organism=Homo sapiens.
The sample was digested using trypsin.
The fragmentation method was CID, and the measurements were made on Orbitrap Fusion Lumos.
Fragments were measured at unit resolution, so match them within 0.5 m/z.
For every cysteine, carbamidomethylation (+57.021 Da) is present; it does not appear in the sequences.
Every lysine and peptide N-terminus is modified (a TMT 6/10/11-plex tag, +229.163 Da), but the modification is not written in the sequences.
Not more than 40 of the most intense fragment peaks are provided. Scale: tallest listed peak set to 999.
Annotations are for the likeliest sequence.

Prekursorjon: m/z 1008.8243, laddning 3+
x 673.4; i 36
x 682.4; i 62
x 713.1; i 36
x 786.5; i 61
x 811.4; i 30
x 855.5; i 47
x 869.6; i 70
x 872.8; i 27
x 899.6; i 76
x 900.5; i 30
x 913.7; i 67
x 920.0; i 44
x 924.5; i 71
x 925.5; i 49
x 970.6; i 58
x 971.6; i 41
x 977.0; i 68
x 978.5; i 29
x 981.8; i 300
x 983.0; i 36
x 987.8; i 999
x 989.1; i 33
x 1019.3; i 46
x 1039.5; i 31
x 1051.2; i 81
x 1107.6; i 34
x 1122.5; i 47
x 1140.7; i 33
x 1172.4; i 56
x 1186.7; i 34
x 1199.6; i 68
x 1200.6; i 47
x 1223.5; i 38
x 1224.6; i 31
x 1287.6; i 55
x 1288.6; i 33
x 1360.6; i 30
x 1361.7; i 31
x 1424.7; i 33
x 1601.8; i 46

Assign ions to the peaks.
y6	682.4
y7	811.4
y8	924.5
y9	1039.5
y10	1186.7
y11	1287.6
y12	1424.7
y12++	713.1
b4	673.4
b5	786.5
b6	899.6
b7	970.6
b10	1199.6
b14++	869.6
b15++	920.0
b17++	1051.2
b18++	1107.6
b6 isotope	900.5
y8 isotope	925.5
b7 isotope	971.6
b10 isotope	1200.6
y11 isotope	1288.6

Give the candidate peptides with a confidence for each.
ENSLILAGGDCQLHTM[+15.9949]DLETGTFTR (0.99)

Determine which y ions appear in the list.
y6, y7, y8, y9, y10, y11 and y12.